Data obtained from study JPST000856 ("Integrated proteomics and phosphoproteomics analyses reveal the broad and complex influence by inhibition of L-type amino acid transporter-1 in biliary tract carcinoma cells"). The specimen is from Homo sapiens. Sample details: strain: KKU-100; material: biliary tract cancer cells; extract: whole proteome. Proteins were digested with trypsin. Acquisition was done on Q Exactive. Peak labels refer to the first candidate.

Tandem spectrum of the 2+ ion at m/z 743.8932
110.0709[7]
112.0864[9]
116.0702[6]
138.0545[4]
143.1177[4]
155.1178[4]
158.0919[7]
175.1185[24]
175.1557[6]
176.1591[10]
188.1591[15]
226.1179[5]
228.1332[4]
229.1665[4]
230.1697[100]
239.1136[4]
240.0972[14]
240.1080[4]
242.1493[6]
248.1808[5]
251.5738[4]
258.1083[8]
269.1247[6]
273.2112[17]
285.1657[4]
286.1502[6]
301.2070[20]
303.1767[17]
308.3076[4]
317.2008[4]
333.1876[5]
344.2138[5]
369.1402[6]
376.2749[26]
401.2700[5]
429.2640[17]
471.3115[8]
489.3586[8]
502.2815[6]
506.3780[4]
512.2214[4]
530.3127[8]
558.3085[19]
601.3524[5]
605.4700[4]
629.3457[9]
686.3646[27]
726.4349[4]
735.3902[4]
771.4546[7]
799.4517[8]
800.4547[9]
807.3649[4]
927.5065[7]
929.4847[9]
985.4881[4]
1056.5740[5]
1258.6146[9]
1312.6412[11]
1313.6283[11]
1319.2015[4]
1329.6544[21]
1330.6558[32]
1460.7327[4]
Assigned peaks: y1 (175.1185), y2 (303.1767), y8 (929.4847), b1 (301.2070), b2 (429.2640), b3 (558.3085), b4 (629.3457), b5 (686.3646), b6 (799.4517), b7 (927.5065), y1-NH3 (158.0919), y2-H2O (285.1657), y2-NH3 (286.1502), a1 (273.2112), a2 (401.2700), a3 (530.3127), a4 (601.3524), a6 (771.4546), int(EAG-H2O) (240.0972), int(AGL) (242.1493), int(EAG) (258.1083), Imm-R-NH3 (112.0864), whole tag (230.1697)
Call: [TMT6plex]-AQEAGLQQEQR 0.99
Backbone bonds with an ion: 9 of 10
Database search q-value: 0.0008
Source protein: Zinc finger CCCH-type with G patch domain-containing protein (ZGPAT, Q8N5A5)
Neutral mass: 1485.772 Da
Stretches of unproven order: Q8-E9